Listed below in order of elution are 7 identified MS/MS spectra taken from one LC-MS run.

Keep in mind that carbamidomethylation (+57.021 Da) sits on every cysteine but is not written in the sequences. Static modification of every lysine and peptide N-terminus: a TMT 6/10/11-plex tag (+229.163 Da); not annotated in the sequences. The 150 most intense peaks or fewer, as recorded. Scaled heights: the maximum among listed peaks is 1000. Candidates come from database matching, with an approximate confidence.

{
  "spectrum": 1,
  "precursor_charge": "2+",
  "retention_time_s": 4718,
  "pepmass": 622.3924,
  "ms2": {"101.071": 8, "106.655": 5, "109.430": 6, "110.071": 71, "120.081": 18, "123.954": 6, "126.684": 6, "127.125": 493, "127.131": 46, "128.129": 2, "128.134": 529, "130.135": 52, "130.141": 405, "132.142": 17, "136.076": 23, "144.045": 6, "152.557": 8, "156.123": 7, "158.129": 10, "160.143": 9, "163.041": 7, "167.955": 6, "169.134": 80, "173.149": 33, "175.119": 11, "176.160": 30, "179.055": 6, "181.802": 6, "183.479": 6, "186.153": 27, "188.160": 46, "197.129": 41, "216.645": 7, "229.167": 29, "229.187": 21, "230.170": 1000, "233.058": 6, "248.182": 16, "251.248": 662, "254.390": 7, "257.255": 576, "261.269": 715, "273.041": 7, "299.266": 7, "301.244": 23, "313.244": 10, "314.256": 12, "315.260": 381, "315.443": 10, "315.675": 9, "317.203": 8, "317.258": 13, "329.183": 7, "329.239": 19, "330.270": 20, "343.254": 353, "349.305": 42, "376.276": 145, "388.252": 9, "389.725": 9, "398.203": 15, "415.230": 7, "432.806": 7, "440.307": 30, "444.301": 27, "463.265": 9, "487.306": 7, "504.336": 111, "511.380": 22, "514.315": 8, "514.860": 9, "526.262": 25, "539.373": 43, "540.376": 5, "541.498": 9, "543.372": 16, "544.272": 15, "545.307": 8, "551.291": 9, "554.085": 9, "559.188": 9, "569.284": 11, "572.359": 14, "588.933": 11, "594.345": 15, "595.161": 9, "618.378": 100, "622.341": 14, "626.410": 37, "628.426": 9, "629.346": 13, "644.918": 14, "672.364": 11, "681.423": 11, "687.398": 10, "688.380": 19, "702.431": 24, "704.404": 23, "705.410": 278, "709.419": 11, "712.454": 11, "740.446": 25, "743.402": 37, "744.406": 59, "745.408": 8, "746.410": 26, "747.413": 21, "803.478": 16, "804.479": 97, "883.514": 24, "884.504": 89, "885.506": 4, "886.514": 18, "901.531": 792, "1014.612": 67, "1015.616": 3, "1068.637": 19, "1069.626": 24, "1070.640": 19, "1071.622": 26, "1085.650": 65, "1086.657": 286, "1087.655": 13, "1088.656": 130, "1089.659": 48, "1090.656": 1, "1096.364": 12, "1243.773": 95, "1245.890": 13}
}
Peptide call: LPVSNQK
Conf.: confident, 99%
Chemical formula: C50[13C]8H100N12[15N]2O15 | Explained intensity: 57% | Protein match: Uncharacterized protein (MGAL_10B020945, A0A8B6FME8)
Labelled peaks:
Q immonium 101.071
reporter 127.125
reporter 127.131
reporter 128.129
reporter 128.134
reporter 130.135
reporter 130.141
intact tag 230.170
a1 315.260
b1 343.254
y1 376.276
int PVSN 398.203
b2 440.307
y2-NH3 487.306
y2 504.336
a3 511.380
int PVSNQ 526.262
b3 539.373
b3 isotope 540.376
y3 618.378
b4 626.410
y4-H2O 687.398
y4-NH3 688.380
y4 705.410
a5 712.454
b5 740.446
y5 804.479
y6-H2O 883.514
y6-NH3 884.504
y6-NH3 isotope 885.506
y6 901.531
p 1243.773

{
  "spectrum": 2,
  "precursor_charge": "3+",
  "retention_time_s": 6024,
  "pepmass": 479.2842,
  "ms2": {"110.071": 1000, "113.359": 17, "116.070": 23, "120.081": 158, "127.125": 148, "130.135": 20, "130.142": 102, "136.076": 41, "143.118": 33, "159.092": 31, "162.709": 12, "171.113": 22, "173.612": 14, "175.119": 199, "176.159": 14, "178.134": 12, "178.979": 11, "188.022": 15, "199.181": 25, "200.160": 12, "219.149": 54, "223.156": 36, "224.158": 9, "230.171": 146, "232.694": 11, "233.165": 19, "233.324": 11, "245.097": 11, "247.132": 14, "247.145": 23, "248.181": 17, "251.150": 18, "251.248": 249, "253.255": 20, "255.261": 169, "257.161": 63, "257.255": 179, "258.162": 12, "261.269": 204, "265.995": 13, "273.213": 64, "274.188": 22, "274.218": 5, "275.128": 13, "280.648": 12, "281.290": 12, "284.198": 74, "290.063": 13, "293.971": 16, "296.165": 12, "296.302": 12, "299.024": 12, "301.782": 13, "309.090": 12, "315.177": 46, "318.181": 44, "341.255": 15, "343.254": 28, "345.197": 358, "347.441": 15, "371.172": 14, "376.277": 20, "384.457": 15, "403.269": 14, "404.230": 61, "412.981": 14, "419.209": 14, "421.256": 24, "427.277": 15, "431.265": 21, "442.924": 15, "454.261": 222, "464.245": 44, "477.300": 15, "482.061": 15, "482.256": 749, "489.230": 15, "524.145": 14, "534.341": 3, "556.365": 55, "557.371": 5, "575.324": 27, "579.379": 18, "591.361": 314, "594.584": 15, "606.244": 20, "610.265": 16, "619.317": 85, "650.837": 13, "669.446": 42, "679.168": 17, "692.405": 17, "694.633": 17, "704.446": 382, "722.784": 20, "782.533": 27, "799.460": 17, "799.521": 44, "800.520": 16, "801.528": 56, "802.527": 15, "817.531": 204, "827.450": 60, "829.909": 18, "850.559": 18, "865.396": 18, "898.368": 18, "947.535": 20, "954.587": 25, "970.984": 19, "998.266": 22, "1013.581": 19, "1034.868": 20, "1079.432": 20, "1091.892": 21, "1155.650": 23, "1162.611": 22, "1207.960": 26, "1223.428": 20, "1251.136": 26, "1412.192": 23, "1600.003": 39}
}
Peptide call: DHHLIGLFVR
Conf.: confident, 99%
Chemical formula: C64[13C]4H107N18[15N]O15 | Explained intensity: 65% | Protein match: Tripartite motif-containing protein 2/3 (MGAL_10B088142, A0A8B6EQ81)
Labelled peaks:
H immonium 110.071
F immonium 120.081
reporter 127.125
reporter 130.135
reporter 130.142
int IG-CO 143.118
int IG 171.113
y1 175.119
int FV-CO 219.149
int HL-CO 223.156
int HL-CO isotope 224.158
intact tag 230.171
int HH-CO 247.132
int FV 247.145
int HL 251.150
y2-NH3 257.161
y2-NH3 isotope 258.162
y2 274.188
int HH 275.128
int LIG 284.198
int GLF 318.181
b1 345.197
y3-NH3 404.230
y3 421.256
int IGLF 431.265
a2 454.261
b2-H2O 464.245
b2 482.256
y4 534.341
y5 591.361
b3 619.317
y6 704.446
y7 817.531
y8 954.587

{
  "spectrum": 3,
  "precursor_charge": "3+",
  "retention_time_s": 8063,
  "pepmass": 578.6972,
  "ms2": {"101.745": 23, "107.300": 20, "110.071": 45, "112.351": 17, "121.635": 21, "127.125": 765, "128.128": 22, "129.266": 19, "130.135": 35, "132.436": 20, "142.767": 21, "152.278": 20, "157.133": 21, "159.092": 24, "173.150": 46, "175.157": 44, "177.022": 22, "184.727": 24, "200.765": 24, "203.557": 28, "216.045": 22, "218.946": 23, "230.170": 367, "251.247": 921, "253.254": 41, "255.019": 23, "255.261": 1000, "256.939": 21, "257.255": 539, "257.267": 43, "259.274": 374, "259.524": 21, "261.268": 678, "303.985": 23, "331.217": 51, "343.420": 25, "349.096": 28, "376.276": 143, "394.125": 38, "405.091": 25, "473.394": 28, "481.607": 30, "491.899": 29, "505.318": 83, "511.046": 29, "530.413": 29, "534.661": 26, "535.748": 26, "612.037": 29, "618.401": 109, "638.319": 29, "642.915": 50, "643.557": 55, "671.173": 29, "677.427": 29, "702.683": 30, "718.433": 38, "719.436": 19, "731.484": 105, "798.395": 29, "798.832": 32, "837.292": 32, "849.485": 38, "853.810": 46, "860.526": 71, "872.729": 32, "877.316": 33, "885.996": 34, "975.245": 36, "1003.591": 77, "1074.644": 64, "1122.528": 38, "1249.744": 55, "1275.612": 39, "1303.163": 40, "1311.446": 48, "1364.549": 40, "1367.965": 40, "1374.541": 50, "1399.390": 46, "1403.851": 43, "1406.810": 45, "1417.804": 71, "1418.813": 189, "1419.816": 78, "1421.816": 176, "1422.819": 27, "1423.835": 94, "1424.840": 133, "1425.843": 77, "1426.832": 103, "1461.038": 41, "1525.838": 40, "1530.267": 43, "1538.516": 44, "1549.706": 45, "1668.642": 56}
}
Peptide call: TWKEILEK
Conf.: fairly confident, 90%
Chemical formula: C73[13C]12H139N14[15N]3O20 | Explained intensity: 22% | Protein match: Tektin (MGAL_10B039022, A0A8B6CY60)
Labelled peaks:
reporter 127.125
reporter 128.128
reporter 130.135
W immonium 159.092
intact tag 230.170
b1 331.217
y1 376.276
y2 505.318
y3 618.401
y4 731.484
y5 860.526
b4 1003.591
y7 1403.851

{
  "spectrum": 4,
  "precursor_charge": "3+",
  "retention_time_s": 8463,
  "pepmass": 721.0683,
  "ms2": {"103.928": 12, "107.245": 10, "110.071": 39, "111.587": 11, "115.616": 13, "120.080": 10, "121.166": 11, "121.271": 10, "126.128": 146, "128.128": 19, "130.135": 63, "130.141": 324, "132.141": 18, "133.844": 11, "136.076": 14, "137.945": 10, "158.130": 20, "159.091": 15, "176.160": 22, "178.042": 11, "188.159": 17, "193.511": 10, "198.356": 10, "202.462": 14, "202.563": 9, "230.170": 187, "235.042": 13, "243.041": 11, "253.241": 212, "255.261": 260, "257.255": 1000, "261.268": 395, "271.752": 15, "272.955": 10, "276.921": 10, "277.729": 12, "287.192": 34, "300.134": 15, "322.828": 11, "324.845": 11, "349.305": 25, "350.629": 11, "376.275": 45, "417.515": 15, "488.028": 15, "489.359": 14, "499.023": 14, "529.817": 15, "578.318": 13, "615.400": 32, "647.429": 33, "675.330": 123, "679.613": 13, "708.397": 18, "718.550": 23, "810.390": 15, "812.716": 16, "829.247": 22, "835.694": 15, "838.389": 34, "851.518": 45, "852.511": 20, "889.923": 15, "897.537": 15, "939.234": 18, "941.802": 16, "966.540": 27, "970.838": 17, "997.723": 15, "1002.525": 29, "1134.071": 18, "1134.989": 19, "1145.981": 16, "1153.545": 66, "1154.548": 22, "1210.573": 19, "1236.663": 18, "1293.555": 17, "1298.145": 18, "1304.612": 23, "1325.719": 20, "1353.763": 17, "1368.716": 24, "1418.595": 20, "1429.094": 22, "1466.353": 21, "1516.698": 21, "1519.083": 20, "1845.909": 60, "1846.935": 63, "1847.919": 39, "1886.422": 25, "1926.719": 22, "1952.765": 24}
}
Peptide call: GWSDYKDGFGTLK
Conf.: fairly confident, 90%
Chemical formula: C92[13C]12H156N19[15N]3O27 | Explained intensity: 26% | Protein match: Fibrinogen-related protein 6 (FREP6, E6ZCD8)
Labelled peaks:
F immonium 120.080
reporter 126.128
reporter 128.128
reporter 130.135
reporter 130.141
Y immonium 136.076
W immonium 159.091
intact tag 230.170
b1 287.192
y1 376.275
y2 489.359
y4 647.429
b4 675.330
b5 838.389
y6 851.518
y7 966.540

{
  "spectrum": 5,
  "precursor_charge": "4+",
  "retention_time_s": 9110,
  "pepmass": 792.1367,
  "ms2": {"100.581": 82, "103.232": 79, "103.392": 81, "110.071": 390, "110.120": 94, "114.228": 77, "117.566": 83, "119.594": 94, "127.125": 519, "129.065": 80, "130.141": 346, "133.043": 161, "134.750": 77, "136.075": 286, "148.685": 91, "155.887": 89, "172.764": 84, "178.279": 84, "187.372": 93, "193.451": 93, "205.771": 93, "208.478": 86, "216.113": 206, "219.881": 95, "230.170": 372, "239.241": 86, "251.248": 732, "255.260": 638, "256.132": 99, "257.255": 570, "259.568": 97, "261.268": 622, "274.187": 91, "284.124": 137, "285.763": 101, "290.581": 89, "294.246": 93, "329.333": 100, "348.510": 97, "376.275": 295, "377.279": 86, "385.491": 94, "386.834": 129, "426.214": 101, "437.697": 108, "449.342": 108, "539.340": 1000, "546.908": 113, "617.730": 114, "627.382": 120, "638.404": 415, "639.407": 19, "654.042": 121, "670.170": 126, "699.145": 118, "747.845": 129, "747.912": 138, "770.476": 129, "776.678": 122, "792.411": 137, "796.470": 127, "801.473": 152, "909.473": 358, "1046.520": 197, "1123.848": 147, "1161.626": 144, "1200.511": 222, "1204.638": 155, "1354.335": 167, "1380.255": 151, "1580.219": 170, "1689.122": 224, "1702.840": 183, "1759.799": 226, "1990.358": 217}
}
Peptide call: FLACSTHLGSGNVDCQMEQYVYK
Conf.: fairly confident, 90%
Chemical formula: C132[13C]8H215N33[15N]2O42S3 | Explained intensity: 33% | Protein match: Small ribosomal subunit protein uS2 (MGAL_10B014739, A0A8B6EKC0)
Labelled peaks:
H immonium 110.071
reporter 127.125
reporter 130.141
C(cam) immonium 133.043
Y immonium 136.075
intact tag 230.170
y1 376.275
y1 isotope 377.279
y2 539.340
y3 638.404
y3 isotope 639.407
y4 801.473
b6 909.473
b7 1046.520

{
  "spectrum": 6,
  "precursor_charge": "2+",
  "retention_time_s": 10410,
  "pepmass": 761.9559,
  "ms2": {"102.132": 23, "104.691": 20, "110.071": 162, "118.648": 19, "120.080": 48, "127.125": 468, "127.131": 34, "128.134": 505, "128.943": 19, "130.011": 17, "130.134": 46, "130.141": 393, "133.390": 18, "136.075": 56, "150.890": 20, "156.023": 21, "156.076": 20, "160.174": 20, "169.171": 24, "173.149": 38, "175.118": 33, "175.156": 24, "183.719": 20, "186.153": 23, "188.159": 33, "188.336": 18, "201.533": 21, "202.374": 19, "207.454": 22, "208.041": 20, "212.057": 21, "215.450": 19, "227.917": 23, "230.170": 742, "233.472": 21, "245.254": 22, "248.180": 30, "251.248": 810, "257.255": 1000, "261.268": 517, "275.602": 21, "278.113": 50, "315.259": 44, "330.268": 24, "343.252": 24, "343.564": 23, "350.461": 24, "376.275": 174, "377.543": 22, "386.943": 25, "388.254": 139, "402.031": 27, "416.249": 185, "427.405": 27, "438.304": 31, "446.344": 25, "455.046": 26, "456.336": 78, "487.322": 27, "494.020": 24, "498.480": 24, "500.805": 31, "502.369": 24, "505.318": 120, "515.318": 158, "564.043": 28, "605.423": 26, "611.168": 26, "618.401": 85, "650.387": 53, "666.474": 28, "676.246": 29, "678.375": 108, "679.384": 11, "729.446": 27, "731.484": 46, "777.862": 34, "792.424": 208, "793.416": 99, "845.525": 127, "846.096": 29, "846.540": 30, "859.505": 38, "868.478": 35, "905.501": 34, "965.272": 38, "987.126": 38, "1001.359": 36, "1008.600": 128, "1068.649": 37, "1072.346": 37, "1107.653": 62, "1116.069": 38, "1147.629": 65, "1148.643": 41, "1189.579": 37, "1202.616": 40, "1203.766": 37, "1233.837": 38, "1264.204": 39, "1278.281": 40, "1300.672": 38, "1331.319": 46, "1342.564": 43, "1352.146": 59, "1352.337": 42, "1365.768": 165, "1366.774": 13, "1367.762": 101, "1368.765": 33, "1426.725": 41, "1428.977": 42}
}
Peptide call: WVYNILEK
Conf.: confident, 99%
Chemical formula: C68[13C]8H117N13[15N]2O17 | Explained intensity: 43% | Protein match: m7GpppX diphosphatase (MGAL_10B072786, A0A8B6EXJ9)
Labelled peaks:
reporter 127.125
reporter 127.131
reporter 128.134
reporter 130.134
reporter 130.141
Y immonium 136.075
intact tag 230.170
y1 376.275
a1 388.254
b1 416.249
a2 487.322
y2 505.318
b2 515.318
y3 618.401
a3 650.387
b3 678.375
b3 isotope 679.384
y4 731.484
b4 792.424
y5 845.525
b5 905.501
y6 1008.600
y7 1107.653
b7 1147.629

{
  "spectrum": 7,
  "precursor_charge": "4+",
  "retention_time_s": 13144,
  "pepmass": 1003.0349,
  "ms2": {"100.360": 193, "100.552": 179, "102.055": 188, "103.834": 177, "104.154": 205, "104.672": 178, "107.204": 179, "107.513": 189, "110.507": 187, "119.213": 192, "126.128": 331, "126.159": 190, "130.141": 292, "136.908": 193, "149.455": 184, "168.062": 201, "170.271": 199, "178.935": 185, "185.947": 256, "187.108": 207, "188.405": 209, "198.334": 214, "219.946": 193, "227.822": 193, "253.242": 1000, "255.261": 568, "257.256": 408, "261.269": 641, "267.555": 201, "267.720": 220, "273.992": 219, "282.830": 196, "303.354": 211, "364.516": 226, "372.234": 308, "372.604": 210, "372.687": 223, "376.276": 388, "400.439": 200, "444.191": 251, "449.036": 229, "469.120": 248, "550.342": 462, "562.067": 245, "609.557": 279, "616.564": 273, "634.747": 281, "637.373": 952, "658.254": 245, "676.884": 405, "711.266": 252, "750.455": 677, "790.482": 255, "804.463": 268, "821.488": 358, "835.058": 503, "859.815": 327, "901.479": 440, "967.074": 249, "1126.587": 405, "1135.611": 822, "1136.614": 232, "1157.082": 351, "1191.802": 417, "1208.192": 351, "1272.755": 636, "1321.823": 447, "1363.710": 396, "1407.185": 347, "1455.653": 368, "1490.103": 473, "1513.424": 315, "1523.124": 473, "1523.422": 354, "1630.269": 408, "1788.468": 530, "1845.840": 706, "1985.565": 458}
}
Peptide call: GKNQLMAAIGMNTEDSSNVLLDLGEQAISSSK
Conf.: fairly confident, 90%
Chemical formula: C161[13C]12H293N42[15N]3O58S2 | Explained intensity: 23%
Labelled peaks:
E immonium 102.055
reporter 126.128
reporter 130.141
y1 376.276
y3 550.342
y4 637.373
y5 750.455
y6-NH3 804.463
y6 821.488
y9 1135.611
y9 isotope 1136.614
b8 1272.755
y11 1363.710

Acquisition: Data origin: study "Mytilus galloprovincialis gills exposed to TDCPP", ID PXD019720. Species of origin: Mytilus galloprovincialis. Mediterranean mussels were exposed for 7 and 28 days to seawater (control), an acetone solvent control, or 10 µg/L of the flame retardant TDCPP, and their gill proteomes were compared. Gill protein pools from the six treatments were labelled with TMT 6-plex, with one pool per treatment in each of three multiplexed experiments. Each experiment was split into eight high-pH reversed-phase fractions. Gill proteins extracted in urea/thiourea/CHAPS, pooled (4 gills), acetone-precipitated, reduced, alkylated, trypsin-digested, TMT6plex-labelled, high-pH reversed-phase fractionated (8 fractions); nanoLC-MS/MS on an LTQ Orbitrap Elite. Conditions of this sample: run type: fraction series; material: gills; mixed conditions: control, solvent control (acetone) and TDCPP 10 µg/L at 7 and 28 days; extract: high pH reversed-phase peptide fraction; fraction: fraction 7. Enzymatic digestion was performed using trypsin. Note that the instrument was LTQ Orbitrap Elite.